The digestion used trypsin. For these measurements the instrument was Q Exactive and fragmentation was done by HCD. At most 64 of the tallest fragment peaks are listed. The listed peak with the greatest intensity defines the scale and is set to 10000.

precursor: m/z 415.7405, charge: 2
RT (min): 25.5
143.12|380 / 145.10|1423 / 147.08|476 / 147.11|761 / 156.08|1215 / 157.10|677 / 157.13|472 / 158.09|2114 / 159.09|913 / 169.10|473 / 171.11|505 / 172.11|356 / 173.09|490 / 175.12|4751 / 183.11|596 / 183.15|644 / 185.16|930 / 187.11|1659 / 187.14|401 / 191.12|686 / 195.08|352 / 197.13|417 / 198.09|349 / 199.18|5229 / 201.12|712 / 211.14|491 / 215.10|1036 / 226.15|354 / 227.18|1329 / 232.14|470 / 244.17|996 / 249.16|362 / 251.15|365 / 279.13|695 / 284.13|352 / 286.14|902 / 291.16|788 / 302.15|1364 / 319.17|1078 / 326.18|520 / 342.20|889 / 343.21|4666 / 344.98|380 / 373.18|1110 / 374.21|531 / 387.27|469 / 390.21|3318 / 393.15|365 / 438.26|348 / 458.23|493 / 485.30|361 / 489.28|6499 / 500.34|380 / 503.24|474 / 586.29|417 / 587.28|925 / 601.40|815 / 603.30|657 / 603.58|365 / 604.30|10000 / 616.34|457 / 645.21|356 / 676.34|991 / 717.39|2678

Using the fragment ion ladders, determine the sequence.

The precursor appears at m/z 415.7405 with charge 2+; its neutral mass is 829.466 Da.

Here is the y series, read from the C-terminus and starting from water plus a proton (19.018):
y1 175.12: +156.10 = R
y2 232.14: +57.02 = G
y3 319.17: +87.03 = S
y4 390.21: +71.04 = A
y5 489.28: +99.07 = V
y6 604.30: +115.02 = D
y7 717.39: +113.09 = L/I
Last y ion to whole peptide (MH+): 113.08 = L/I

Here is the b series, read from the N-terminus and starting from a proton (1.007):
b2 227.18: +226.17 = maybe L/I + L/I
b3 342.20: +115.02 = D

Sequence matched: LLDVASGR (theoretical mass 829.466 Da). The masses do not tell L from I, so that choice is not read from the ladders.

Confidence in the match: 0.99
Explained peaks:
604.30: y6
489.28: y5
199.18: a2
175.12: y1
390.21: y4
717.39: y7
158.09: y1-NH3
187.11: internal DV-CO
302.15: y3-NH3
227.18: b2
373.18: y4-NH3
319.17: y3
215.10: internal DV
587.28: y6-NH3
286.14: internal DVA
342.20: b3
171.11: internal VA
232.14: y2
586.29: y6-H2O
143.12: internal VA-CO